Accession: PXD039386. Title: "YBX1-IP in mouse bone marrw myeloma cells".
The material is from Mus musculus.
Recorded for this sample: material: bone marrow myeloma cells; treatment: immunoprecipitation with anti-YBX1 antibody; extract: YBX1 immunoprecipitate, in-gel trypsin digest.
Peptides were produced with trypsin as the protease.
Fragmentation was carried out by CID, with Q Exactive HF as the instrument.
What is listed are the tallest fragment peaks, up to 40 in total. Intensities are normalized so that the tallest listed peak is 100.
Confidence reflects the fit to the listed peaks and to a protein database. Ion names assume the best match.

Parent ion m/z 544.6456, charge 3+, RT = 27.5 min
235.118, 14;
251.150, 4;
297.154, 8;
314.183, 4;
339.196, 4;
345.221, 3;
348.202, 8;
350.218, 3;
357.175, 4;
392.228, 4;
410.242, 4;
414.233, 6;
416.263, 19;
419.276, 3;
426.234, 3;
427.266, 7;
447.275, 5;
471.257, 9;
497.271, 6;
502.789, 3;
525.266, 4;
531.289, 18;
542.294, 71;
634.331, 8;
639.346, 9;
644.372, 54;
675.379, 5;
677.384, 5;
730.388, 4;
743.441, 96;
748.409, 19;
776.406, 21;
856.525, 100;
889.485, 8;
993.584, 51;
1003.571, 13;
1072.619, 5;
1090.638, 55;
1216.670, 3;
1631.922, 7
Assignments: internal-PH at 235.118; internal-HL at 251.150; b3-NH3 at 297.154; b3 at 314.183; internal-PHL at 348.202; internal-HLV at 350.218; internal-LDQ at 357.175; b4-NH3 at 410.242; internal-GKLD at 414.233; y3 at 416.263; b4 at 427.266; internal-PHLV at 447.275; b5-NH3 at 525.266; y4 at 531.289; b5 at 542.294; b6 at 639.346; y5 at 644.372; internal-PHLVLD at 675.379; y6 at 743.441; a7 at 748.409; b7 at 776.406; y7 at 856.525; b8 at 889.485; y8 at 993.584; y9-H2O at 1072.619; y9 at 1090.638; b11 at 1216.670; precursor at 1631.922
Peptide candidates:
1. [Carbamidomethyl]-AGKLDPHLVLDQLR | leaning, 65%
2. AGK[Carbamidomethyl]LDPHLVLDQLR | doubtful, 10%
Localization is not certain.
Neutral mass: 1630.915 Da